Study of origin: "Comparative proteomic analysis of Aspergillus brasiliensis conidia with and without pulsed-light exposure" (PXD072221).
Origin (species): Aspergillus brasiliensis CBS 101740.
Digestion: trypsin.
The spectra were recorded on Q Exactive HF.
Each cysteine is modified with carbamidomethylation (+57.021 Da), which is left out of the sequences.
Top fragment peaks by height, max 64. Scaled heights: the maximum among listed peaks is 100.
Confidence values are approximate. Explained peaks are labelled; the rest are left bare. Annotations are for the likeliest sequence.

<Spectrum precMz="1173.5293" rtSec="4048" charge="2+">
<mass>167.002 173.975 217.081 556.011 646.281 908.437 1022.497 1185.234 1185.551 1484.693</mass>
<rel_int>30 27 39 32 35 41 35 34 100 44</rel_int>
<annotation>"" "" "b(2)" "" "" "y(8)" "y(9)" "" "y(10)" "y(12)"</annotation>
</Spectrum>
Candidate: SEIDSSNEWIYNDVNNGVYK (strong, 90%)
Modified residues: none | Monoisotopic mass: 2345.0448 Da | Intensity explained: 62% | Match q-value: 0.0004 | From protein: Glutathione S-transferase omega-like 2 (ASPBRDRAFT_59296, A0A1L9U5A7) | Organism: Aspergillus brasiliensis